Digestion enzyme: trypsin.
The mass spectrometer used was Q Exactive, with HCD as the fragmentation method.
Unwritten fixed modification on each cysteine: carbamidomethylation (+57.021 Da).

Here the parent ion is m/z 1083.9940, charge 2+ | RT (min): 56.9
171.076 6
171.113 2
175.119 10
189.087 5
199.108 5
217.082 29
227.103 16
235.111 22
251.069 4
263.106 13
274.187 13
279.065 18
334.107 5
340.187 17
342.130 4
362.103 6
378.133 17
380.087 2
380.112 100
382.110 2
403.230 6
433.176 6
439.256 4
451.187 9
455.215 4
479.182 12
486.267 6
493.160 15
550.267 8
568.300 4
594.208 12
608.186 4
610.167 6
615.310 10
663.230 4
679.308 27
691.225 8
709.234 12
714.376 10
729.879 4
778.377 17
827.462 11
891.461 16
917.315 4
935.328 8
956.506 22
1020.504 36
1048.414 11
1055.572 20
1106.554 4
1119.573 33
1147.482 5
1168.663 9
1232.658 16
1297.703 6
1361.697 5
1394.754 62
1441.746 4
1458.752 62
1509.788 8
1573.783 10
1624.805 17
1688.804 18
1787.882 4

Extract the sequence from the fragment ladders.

Precursor: m/z 1083.9940; charge: 2+; neutral mass: 2165.973 Da.

y series, read from the C-terminus, starting from water plus a proton (19.018):
y1 175.119: +156.101 = R
y2 274.187: +99.068 = V
y3 403.230: +129.043 = E
y4 550.267: +147.037 = M(+15.99)
y5 679.308: +129.041 = E
y6 778.377: +99.069 = V
y7 891.461: +113.084 = L/I
y8 1020.504: +129.043 = E
Beyond the last y ion, up to the whole peptide (MH+): 1146.48 = an unassigned stretch

With a proton (1.007) as the starting point, the b ladder from the N-terminus reads:
b? 334.107: +333.100 = tentatively M(+15.99) + W, order unknown
b? 433.176: +99.069 = V
b? 663.230: +230.054 = a mass that would fit D + D
b? 1147.482: +484.252 = an unassigned stretch

Together the steps give [333.100 Da]V[230.054 Da][484.252 Da]ELVEM[+15.9949]EVR, with each open stretch written as its mass. L is written for L/I.

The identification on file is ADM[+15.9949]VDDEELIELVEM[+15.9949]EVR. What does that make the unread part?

333.100: ADM[+15.9949], 333.099 by calculation
230.054: DD, 230.054 by calculation
484.252: EELI, 484.253 by calculation
Calculated mass 2165.971 Da; observed 2165.973 Da.

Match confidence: 99%
Peak annotations:
y8 1020.504
y5 679.308
y8-CH4SO 956.506
y6 778.377
y7 891.461
y2 274.187
y7-CH4SO 827.462
y5-CH4SO 615.310
y1 175.119
y6-CH4SO 714.376
y4 550.267
y3 403.230
b4 433.176
y4-CH4SO 486.267
b3 334.107
b10 1147.482
b6 663.230